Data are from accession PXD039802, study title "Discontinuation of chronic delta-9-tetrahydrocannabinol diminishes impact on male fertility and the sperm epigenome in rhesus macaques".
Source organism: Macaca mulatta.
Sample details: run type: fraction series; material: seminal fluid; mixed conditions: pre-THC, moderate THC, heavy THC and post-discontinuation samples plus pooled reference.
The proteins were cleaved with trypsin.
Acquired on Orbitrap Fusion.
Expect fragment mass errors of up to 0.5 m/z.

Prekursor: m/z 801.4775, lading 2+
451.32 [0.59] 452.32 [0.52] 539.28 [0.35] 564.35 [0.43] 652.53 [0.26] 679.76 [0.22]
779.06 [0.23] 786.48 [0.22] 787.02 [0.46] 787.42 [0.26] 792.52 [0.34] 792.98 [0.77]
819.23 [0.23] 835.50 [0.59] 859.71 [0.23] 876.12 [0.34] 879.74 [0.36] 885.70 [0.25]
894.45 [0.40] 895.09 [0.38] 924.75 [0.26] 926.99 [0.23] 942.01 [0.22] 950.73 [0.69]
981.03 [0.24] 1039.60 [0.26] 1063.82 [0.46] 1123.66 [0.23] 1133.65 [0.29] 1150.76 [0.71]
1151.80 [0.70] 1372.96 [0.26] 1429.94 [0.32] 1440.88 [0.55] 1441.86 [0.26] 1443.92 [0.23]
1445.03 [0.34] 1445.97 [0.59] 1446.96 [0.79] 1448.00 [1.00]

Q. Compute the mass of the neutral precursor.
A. Using (m/z − 1.00728) × 2, the mass is 1600.940 Da.

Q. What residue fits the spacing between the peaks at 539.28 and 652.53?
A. The match is leucine or isoleucine (L/I): gap 113.25, residue mass 113.08.

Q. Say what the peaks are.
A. 451.32 [y1+], 564.35 [y2+], 950.73 [y6+], 1063.82 [y7+], 1150.76 [y8+], 539.28 [b2+], 652.53 [b3+], 924.75 [b6+], 835.50 [b5-H2O+], 1123.66 [a8+], 1133.65 [b8-H2O+ or y8-NH3+], 792.52 [precursor-H2O++]

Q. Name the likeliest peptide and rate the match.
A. (+304.21)-FSISNANIK(+304.21)
Probability correct: 99%

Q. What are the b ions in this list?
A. b2, b3 and b6.

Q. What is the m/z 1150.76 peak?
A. m/z 1150.76 is due to y8+, that is, the last 8 residues (SISNANIK), charge 1+.

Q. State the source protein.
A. Bactericidal permeability-increasing protein (BPI, F6TIW3), residues 204 to 212 (other genes whose proteins hold it: 2).

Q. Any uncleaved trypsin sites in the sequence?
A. Zero.